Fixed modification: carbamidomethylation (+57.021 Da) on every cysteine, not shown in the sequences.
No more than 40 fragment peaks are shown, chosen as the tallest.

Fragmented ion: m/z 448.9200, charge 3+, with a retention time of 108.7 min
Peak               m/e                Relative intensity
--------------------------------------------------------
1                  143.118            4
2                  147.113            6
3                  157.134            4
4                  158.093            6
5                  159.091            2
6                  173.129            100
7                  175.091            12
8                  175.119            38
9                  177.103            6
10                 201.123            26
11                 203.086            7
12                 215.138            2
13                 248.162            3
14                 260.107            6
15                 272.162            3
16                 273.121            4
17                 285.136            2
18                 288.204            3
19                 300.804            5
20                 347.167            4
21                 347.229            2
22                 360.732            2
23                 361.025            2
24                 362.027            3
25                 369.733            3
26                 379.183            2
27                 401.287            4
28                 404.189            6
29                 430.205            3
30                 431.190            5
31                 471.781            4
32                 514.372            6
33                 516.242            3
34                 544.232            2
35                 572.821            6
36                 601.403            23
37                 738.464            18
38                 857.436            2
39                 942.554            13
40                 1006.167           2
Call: SLAMGFHSLIIR
Reliability: confident, 99%
Modified residues: none | Calculated monoisotopic mass: 1343.7384 Da | Explained intensity: 79% | Cleavages seen: 9 of 11 | Source protein: Solute carrier organic anion transporter family member 1B2 (Slco1b2, Q9QZX8)
Explained peaks: a2 at 173.13; y1 at 175.12; b2 at 201.12; y5 at 601.40; y6 at 738.46; y8 at 942.55; int. AM-28 at 175.09; int. AM at 203.09; y1-17 at 158.09; int. AMG at 260.11; y4 at 514.37; y10^2 at 572.82; y8^2 at 471.78; y3 at 401.29; b3 at 272.16; y2 at 288.20; y6^2 at 369.73; y6-18^2 at 360.73; int. FH at 285.14

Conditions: Sample from Rattus norvegicus. Sample conditions: strain: Sprague-Dawley; material: liver; treatment: none (standard diet alone); dose: 0 mg/kg body weight; medium: standard diet; time: 12 weeks. Enzymatic digestion was performed using trypsin. MS/MS on Q Exactive, fragmentation by HCD.